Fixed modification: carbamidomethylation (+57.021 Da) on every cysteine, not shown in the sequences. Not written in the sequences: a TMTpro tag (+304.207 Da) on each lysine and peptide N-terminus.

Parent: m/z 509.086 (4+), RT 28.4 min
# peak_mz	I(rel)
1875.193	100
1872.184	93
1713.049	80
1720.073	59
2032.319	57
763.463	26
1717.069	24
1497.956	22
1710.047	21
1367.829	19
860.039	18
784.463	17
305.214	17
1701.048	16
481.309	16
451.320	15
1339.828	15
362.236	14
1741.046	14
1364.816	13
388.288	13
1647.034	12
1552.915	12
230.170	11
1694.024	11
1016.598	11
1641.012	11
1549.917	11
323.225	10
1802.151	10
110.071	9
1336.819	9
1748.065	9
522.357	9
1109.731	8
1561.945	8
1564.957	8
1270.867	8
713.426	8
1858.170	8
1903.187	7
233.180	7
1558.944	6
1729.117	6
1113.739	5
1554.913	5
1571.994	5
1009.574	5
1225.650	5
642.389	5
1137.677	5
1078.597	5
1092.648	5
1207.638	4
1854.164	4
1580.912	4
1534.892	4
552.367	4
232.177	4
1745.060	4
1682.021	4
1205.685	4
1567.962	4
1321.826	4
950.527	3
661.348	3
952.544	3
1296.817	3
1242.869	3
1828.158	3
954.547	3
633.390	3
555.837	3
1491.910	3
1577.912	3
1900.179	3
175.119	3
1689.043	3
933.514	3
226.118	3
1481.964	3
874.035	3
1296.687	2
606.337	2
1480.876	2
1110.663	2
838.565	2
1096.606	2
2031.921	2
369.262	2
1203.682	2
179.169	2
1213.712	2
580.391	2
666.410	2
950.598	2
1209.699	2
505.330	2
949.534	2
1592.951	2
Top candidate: KTKPNTK
Assignment confidence: very likely
Next best: n/a
Mods: only the fixed ones
Molecular formula: C67[13C]28H165N15[15N]8O23
Explained intensity: 8%
Bond coverage: 6 of 6
Protein's organism: Rattus norvegicus
Marked peaks:
* 451.320 = y1
* 552.367 = y2
* 666.410 = y3
* 763.463 = y4
* 1296.817 = y6
* 369.262 = b1 2+
* 838.565 = b2
* 1270.867 = b3
* 1481.964 = b5
* 1242.869 = a3
* 305.214 = tag ion

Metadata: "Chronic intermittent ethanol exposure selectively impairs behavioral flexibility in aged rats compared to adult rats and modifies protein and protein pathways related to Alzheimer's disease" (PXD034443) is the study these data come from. The sample was prepared from Rattus norvegicus. Sample details: material: hippocampus; time: aged (70 weeks old at start); tmt mix: ethanol gavage and water gavage rats; fraction: 1. Digestion was done with trypsin. These spectra were measured on Q Exactive HF.